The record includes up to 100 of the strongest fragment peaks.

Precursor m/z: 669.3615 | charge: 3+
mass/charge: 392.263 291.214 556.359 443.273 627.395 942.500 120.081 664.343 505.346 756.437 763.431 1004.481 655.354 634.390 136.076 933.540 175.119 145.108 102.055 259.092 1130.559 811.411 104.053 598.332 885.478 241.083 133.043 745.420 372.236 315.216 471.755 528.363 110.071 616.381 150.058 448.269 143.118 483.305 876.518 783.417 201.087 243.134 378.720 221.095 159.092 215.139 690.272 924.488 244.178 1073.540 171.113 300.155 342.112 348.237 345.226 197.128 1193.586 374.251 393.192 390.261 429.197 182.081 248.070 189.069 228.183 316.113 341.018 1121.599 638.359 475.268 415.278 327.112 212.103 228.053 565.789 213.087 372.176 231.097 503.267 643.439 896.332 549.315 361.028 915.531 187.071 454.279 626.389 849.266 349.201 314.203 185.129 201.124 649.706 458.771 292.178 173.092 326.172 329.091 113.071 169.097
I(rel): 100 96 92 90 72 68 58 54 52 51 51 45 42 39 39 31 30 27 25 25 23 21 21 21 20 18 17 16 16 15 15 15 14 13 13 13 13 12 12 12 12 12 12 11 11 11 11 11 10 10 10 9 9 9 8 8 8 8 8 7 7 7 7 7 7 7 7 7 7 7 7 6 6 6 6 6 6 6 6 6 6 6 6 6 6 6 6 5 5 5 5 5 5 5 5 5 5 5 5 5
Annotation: 291.214 y1 +K[+144.1021], 392.263 y2 +T, 505.346 y3 +I, 634.390 y4 +E, 763.431 y5 +E, 876.518 y6 +L, 933.540 y7 +G, 1121.599 y9 +GM, 244.178 b1 +[+144.1021]-V, 315.216 b2 +A, 372.236 b3 +G, 443.273 b4 +A, 556.359 b5 +L, 627.395 b6 +A, 756.437 b7 +E, 885.478 b8 +E, 942.500 b9 +G, 1073.540 b10 +M, 1130.559 b11 +G, 374.251 y2-H2O, 616.381 y4-H2O, 745.420 y5-H2O, 915.531 y7-H2O, 924.488 b9-H2O, 415.278 a4, 528.363 a5, 143.118 internal-GL-CO, 171.113 internal-GL, 173.092 internal-AE-CO, 185.129 internal-AL, 187.071 internal-EG, 189.069 internal-GM, 197.128 internal-IT-H2O, 201.087 internal-AE, 215.139 internal-IT, 231.097 internal-EE-CO, 241.083 internal-EE-H2O, 243.134 internal-LE, 259.092 internal-EE, 300.155 internal-GLE, 316.113 internal-EEG, 372.176 internal-LEE, 429.197 internal-GLEE, 102.055 imm E, 104.053 imm M, 145.108 whole tag
ID: [+144.1021]-VAGALAEEGMGLEEITK[+144.1021]
Reliability: near certain
Mods: an iTRAQ 4-plex tag on the N-terminus and an iTRAQ 4-plex tag on K17
Elemental formula: C81[13C]6H148N20[15N]2O29S
Calculated monoisotopic mass: 2005.0645 Da
Backbone bonds with an ion: 16 of 16
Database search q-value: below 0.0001
Precursor neutral mass: 2005.063 Da

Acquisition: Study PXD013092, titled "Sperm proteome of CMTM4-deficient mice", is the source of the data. Organism: Mus musculus. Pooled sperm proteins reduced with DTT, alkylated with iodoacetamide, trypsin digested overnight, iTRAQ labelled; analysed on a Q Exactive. Sample details: material: sperm; itraq mix: Cmtm4 knockout and wild type. Digested with trypsin. The experiment used Q Exactive as its mass spectrometer.